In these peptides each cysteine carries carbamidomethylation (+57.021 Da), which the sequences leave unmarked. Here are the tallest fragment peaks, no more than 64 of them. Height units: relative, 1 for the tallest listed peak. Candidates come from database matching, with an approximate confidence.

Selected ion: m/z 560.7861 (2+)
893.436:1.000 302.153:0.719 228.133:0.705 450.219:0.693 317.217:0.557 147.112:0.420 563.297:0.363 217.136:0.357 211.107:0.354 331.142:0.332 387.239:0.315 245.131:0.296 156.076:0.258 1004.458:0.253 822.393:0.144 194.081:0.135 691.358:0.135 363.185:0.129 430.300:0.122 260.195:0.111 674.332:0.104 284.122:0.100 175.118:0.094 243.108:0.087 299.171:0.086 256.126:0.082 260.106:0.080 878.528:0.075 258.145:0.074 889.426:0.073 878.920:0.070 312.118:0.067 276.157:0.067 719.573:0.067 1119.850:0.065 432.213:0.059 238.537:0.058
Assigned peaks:
- y1 +K, 147.112
- y2 +E, 276.157
- y3 +S, 363.185
- y4 +S, 450.219
- y5 +I, 563.297
- y6 +Q, 691.358
- y7 +M, 822.393
- y8 +A, 893.436
- b2 +VQ, 228.133
- b3 +A, 299.171
- y2-H2O, 258.145
- y4-H2O, 432.213
- y6-NH3, 674.332
- y9-NH3, 1004.458
- b2-NH3, 211.107
- internal MQ, 260.106
- internal QAM, 331.142
Rank 1: VQAMQISSEK
Est. probability: 99%
Mods: none
Chemical formula: C46H81N13O17S
Calculated mass: 1119.5594 Da
Error: -1.6 ppm
Explained intensity: 57%
Cleavages seen: 8 of 9
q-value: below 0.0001
Protein: Protein CDV3 homolog (CDV3, Q9UKY7)
Residues: 100-109
Taxon: Homo sapiens
Residues whose order the peaks leave open: V1-Q2

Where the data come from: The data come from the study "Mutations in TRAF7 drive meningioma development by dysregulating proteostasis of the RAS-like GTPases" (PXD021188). The sample is from Homo sapiens. Protease for the digest: trypsin. Spectra were acquired on Q Exactive HF.